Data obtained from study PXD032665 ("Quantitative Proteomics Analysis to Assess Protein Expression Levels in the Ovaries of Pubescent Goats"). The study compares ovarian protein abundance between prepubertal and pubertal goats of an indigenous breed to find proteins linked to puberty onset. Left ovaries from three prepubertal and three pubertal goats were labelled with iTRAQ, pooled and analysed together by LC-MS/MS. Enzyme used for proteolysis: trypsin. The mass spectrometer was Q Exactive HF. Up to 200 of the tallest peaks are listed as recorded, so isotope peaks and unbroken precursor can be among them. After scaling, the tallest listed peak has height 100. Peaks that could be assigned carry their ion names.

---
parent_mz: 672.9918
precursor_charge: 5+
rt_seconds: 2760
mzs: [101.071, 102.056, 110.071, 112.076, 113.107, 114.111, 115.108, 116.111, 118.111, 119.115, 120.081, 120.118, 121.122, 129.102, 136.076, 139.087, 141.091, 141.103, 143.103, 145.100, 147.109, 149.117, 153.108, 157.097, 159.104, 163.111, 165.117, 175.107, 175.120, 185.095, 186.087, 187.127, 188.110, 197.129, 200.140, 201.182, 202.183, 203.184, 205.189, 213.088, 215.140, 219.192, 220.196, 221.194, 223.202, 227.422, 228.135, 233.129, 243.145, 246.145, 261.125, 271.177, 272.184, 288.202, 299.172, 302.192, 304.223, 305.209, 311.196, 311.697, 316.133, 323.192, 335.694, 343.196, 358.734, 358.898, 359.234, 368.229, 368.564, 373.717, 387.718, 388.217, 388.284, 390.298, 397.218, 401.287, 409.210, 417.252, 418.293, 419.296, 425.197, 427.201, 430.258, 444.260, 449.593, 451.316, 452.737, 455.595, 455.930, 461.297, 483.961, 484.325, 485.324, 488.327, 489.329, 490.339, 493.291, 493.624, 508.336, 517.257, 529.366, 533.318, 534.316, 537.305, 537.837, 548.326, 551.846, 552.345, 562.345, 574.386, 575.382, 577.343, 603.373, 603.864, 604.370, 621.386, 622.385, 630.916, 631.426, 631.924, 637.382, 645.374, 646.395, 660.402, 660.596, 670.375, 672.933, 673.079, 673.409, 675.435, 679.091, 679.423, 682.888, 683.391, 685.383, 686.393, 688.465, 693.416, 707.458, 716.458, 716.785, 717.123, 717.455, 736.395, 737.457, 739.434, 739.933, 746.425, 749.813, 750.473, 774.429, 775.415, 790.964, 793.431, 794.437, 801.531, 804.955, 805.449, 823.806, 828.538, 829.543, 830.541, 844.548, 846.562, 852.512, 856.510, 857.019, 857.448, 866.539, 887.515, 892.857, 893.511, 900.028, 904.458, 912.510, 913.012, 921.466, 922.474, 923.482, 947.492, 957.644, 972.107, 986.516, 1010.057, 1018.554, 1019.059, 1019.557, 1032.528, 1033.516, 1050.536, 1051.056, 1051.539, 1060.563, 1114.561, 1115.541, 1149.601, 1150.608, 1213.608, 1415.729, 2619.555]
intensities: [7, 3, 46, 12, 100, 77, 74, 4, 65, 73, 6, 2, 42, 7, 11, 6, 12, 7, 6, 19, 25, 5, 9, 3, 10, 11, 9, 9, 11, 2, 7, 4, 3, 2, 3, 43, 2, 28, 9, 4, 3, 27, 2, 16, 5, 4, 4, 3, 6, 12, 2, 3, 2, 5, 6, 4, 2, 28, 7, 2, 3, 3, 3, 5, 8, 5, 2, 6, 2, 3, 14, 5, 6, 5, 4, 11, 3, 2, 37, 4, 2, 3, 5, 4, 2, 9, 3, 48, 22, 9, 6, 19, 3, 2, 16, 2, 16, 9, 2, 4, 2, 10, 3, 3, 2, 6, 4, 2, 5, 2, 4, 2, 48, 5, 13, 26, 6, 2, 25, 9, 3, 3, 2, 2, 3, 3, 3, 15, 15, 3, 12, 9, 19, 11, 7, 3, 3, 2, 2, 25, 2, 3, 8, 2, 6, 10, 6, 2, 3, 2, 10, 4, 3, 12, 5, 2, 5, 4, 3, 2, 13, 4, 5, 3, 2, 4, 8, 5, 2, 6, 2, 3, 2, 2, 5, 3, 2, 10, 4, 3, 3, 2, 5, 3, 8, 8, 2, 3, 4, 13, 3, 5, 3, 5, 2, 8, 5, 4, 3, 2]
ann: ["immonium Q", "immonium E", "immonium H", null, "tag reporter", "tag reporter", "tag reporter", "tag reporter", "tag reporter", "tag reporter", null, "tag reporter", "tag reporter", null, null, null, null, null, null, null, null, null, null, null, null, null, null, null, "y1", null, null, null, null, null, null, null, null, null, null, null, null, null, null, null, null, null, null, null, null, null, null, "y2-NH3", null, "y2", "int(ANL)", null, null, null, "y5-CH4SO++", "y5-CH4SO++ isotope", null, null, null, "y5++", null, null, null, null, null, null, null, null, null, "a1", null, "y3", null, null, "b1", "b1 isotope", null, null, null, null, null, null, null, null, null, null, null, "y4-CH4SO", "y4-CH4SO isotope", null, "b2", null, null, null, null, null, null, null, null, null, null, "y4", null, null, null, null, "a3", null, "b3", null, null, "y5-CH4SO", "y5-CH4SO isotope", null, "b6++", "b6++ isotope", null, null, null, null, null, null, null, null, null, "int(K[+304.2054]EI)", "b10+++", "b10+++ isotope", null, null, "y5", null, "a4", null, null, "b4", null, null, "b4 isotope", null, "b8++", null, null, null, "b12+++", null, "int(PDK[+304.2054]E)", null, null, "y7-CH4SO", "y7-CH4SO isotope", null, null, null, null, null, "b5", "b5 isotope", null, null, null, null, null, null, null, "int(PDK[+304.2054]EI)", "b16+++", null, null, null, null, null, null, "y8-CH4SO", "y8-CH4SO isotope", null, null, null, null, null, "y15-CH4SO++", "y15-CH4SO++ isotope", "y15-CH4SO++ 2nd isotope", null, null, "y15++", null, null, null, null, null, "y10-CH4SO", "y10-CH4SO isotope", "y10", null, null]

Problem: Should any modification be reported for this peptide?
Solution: Yes. Reportable: an iTRAQ 8-plex tag on the N-terminus, an iTRAQ 8-plex tag on K6, an iTRAQ 8-plex tag on K9 and oxidation on M18.

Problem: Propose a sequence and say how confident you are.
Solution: [+304.2054]-IANLLK[+304.2054]PDK[+304.2054]EIVQEGDHM[+15.9949]IIR
Probability: 99%